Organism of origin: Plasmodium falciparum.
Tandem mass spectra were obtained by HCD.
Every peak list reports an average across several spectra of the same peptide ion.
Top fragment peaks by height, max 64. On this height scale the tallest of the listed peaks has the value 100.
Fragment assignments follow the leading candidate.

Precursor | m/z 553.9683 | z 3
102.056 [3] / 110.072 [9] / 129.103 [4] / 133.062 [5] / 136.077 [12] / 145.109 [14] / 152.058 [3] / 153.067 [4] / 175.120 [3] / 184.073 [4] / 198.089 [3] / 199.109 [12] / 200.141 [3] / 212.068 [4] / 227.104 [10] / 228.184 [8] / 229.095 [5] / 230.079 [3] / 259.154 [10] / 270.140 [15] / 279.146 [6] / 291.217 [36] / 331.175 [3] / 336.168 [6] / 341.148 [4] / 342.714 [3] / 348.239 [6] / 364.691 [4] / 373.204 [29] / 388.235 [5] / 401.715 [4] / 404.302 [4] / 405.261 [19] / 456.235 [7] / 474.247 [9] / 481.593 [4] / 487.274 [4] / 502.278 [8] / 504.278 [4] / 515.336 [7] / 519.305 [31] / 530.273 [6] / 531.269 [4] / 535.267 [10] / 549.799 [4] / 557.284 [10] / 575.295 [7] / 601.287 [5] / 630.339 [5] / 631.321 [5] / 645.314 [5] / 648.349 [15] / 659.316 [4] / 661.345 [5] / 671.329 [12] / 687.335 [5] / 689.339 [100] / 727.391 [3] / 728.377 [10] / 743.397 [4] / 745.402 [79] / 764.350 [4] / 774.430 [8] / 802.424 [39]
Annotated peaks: [(102.056, "imm(E)"), (145.109, "whole tag"), (199.109, "int. PE-CO"), (227.104, "int. PE"), (229.095, "int. NN"), (259.154, "b1"), (291.217, "y1"), (341.148, "int. PEN"), (364.691, "y5-NH3++"), (388.235, "y2-NH3"), (405.261, "y2"), (456.235, "b3-H2O"), (474.247, "b3"), (502.278, "y3-NH3"), (519.305, "y3"), (557.284, "b4-H2O"), (575.295, "b4"), (630.339, "y4-H2O"), (631.321, "y4-NH3"), (648.349, "y4"), (661.345, "a5"), (671.329, "b5-H2O"), (689.339, "b5"), (727.391, "y5-H2O"), (728.377, "y5-NH3"), (745.402, "y5"), (774.430, "a6"), (802.424, "b6")]
Shortlist: {"(+144.10)-NNTTNIIPENNK(+144.10)": "99%"}
Modified residues: an iTRAQ 4-plex tag on the N-terminus and an iTRAQ 4-plex tag on K12
Chemical formula: C64[13C]6H118N20[15N]2O24
Calculated monoisotopic mass: 1658.8831 Da
Explained intensity: 69%
Bonds covered: 10 of 11